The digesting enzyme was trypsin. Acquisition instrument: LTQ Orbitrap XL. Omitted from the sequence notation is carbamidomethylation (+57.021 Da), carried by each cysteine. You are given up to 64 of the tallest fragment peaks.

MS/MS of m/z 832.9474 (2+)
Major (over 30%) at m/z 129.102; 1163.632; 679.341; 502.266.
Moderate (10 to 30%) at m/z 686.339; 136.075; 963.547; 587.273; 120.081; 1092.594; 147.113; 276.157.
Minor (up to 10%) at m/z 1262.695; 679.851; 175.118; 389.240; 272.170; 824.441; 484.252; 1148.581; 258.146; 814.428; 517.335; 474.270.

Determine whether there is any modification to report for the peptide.
Yes: cyclisation to pyroglutamate on the N-terminus.

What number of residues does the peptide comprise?
It has 14 residues.

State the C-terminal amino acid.
Residue: lysine (K).

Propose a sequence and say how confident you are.
1. (-17.03)-QYKVAEGEFLKIEK - high, 99%

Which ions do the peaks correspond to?
120.081: F immonium | 129.102: y1-18 | 136.075: Y immonium | 147.113: y1 | 258.146: y2-18 | 276.157: y2 | 389.240: y3 | 474.270: a4 | 484.252: b4-18 | 502.266: b4 | 517.335: y4 | 824.441: parent-17^2 | 963.547: y8 | 1092.594: y9 | 1163.632: y10 | 1262.695: y11